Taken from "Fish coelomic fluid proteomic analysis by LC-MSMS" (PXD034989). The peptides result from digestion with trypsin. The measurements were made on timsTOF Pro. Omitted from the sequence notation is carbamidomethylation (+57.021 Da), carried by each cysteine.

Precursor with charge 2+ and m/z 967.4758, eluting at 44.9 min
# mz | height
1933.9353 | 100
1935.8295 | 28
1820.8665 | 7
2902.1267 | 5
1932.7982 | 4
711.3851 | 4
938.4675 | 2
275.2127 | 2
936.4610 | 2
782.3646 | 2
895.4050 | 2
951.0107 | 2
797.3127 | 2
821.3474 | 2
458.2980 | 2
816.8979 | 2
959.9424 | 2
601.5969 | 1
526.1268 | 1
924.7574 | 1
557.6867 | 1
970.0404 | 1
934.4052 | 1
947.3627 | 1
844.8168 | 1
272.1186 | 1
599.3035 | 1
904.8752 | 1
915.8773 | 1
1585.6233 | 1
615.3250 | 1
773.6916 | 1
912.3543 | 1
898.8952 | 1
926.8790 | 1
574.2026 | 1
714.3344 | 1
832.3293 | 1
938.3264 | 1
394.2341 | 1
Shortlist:
1) IPVCQCAVGYELGPDKK (confidence 60%)
Precursor neutral mass: 1932.937 Da
Labelled peaks:
y2 275.2127
y16 1820.8665